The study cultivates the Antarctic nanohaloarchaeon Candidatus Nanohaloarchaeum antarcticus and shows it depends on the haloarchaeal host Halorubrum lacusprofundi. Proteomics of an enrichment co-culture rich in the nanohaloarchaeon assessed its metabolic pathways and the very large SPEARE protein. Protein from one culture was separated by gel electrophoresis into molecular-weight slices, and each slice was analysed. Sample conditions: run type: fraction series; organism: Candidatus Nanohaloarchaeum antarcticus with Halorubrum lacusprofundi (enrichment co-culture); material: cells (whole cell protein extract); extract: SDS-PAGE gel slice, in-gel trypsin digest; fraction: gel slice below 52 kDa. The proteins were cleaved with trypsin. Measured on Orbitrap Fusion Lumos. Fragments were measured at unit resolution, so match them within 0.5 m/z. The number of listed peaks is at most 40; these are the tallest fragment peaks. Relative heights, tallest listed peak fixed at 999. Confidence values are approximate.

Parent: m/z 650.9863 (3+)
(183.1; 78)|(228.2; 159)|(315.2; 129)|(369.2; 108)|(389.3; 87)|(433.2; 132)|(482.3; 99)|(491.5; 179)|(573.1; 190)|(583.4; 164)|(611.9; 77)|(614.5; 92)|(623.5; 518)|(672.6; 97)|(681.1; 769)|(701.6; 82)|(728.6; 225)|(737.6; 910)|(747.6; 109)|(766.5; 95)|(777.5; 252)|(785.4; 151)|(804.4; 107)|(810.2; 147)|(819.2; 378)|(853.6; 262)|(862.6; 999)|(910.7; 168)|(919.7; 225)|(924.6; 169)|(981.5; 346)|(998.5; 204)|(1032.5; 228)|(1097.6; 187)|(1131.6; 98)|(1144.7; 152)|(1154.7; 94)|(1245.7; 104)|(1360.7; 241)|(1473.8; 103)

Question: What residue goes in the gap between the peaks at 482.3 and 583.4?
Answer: With a residue mass of 101.0, threonine (T) matches the gap of 101.1.

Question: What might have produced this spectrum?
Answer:
1) LNSYLDTYGFH(cam)TIHGR | 90%

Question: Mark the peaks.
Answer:
- 228.2: b(2)
- 315.2: b(3)
- 369.2: y(3)
- 389.3: y(6)^2+
- 482.3: y(4)
- 491.5: y(8)^2+
- 573.1: y(9)^2+
- 583.4: y(5)
- 614.5: y(10)-18^2+
- 623.5: y(10)^2+
- 681.1: y(11)^2+
- 728.6: y(12)-18^2+
- 737.6: y(12)^2+
- 777.5: y(6)
- 819.2: y(13)^2+
- 853.6: y(14)-18^2+
- 862.6: y(14)^2+
- 910.7: y(15)-18^2+
- 919.7: y(15)^2+
- 924.6: y(7)
- 981.5: y(8)
- 1144.7: y(9)
- 1245.7: y(10)
- 1360.7: y(11)
- 1473.8: y(12)

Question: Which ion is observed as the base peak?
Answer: Identity of m/z 862.6: y(14)^2+ - the last 14 residues (SYLDTYGFHTIHGR), charge 2+.

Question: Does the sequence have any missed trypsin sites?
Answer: There are none.

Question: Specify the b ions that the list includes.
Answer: b2 and b3.